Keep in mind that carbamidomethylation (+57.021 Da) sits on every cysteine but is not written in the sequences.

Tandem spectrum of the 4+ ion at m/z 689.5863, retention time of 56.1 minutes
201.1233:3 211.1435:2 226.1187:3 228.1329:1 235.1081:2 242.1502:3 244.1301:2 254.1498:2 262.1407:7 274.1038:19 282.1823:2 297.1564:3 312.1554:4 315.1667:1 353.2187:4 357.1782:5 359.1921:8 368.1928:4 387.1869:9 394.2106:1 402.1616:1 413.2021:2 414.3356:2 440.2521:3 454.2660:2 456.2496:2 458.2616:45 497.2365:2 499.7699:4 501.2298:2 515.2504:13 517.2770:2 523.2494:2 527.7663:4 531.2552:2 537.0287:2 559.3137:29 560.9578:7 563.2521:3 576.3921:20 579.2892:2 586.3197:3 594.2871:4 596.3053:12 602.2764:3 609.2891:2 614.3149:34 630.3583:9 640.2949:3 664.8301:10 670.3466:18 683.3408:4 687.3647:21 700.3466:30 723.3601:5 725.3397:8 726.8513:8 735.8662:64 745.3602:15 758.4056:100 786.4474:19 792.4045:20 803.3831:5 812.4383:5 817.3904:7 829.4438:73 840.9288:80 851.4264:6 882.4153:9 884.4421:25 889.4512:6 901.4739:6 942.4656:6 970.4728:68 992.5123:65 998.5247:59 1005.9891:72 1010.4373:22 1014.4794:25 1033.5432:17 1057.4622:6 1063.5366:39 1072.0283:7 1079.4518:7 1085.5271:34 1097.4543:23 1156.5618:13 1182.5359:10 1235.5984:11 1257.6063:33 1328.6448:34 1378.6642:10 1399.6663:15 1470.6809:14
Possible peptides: unknown
Neutral mass: 2754.316 Da

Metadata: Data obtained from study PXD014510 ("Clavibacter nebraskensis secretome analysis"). The sample is from Clavibacter nebraskensis NCPPB 2581. Sample details: material: bacterial secretome; strain: DOAB232 (weakly aggressive); medium: tomato xylem sap (non-host). The enzyme used for digestion was trypsin. MS used: Q Exactive.